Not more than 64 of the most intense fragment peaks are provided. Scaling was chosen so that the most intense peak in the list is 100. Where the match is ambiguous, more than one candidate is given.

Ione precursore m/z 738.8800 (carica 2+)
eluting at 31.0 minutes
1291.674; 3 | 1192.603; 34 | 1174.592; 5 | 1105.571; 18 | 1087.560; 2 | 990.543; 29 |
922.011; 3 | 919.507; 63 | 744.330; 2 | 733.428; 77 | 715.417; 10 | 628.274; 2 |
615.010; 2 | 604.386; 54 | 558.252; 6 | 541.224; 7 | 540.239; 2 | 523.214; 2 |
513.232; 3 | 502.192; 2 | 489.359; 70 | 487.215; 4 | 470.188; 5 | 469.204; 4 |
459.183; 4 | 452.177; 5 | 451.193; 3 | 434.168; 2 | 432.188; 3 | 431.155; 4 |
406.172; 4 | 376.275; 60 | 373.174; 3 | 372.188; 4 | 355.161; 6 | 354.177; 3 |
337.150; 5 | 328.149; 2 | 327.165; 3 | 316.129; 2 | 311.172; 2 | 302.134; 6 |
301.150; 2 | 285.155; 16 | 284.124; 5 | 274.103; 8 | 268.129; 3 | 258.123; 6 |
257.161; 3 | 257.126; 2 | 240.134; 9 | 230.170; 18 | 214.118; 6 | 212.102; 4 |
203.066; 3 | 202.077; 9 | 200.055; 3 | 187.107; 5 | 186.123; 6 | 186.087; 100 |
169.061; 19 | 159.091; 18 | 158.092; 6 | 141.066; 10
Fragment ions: {"376.275": "y1 +K(+229.16)", "489.359": "y2 +I", "604.386": "y3 +D", "733.428": "y4 +E", "919.507": "y5 +W", "990.543": "y6 +A", "1105.571": "y7 +D", "1192.603": "y8 +S", "1291.674": "y9 +V", "186.087": "b2 +AN", "285.155": "b3 +V", "372.188": "b4 +S", "487.215": "b5 +D", "558.252": "b6 +A", "744.330": "b7 +W", "715.417": "y4-H2O", "1087.560": "y7-H2O", "1174.592": "y8-H2O", "169.061": "b2-NH3", "268.129": "b3-NH3", "354.177": "b4-H2O", "355.161": "b4-NH3", "469.204": "b5-H2O", "470.188": "b5-NH3", "540.239": "b6-H2O", "541.224": "b6-NH3", "158.092": "a2", "257.161": "a3", "186.123": "int. NV-CO", "187.107": "int. VS", "203.066": "int. SD", "214.118": "int. NV", "258.123": "int. AW", "274.103": "int. SDA", "284.124": "int. VSD-H2O", "301.150": "int. NVS", "302.134": "int. VSD", "316.129": "int. WE", "373.174": "int. VSDA", "431.155": "int. WED", "502.192": "int. DAWE", "159.091": "immonium W", "230.170": "cleaved tag"}
Best match: ANVSDAWEDIK(+229.16)
Certainty: 99%
Modified residues: a TMT 6/10/11-plex tag on K11; Calculated mass: 1475.7459 Da; Precursor error: -0.3 ppm; Cleavages seen: 9 of 10; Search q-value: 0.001; Precursor neutral mass: 1475.745 Da; Order not shown by the fragments: A1-N2

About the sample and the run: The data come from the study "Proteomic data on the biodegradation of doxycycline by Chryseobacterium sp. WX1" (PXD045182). Taxonomy: Chryseobacterium sp. P567. Recorded for this sample: strain: WX1; material: cells; time: 24 h; medium: doxycycline degradation medium. Proteolysis: trypsin. Fragmentation by HCD; spectra measured on Orbitrap Exploris 480.